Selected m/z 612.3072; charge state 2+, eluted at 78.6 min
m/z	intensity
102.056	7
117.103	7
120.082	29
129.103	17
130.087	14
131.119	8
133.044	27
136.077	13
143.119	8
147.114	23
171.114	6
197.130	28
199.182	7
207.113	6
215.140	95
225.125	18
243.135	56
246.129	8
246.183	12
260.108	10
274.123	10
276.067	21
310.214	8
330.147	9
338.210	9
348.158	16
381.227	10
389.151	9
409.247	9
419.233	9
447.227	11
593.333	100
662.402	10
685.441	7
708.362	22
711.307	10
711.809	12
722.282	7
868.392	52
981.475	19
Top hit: Q[Deamidated]LIC[Carbamidomethyl]DPSYVK, very high, 99%
Mods: deamidation on Q1 and carbamidomethylation on C4
Molecular formula: C54H86N12O18S
Monoisotopic mass: 1222.5904 Da
Precursor error: +7.7 ppm
Cleavages seen: 7 of 9
From protein: Rab GDP dissociation inhibitor beta (GDI2, P50395)
Measured neutral mass: 1222.600 Da
Residues whose order the peaks leave open: Q1-L2, P6-S7
Explained peaks: 102.056 = a1+, 129.103 = y1-H2O+, 130.087 = y1-NH3+, 133.044 = imm C(cam), 136.077 = imm Y, 147.114 = y1+, 215.140 = a2+, 225.125 = b2-H2O+, 243.135 = b2+, 246.129 = int IC[Carbamidomethyl]-CO, 246.183 = y2+, 274.123 = int IC[Carbamidomethyl], 276.067 = int C[Carbamidomethyl]D, 330.147 = int PSY-H2O, 338.210 = b3-H2O+, 348.158 = int PSY, 389.151 = int IC[Carbamidomethyl]D, 409.247 = y3+, 447.227 = int PSYV, 593.333 = y5+, 708.362 = y6+, 711.307 = b6-NH3+, 868.392 = y7+, 981.475 = y8+

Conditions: Species sampled: Homo sapiens. Recorded for this sample: method: Q Exactive, LC-MS/MS. enzyme=trypsin. Ions fragmented via HCD.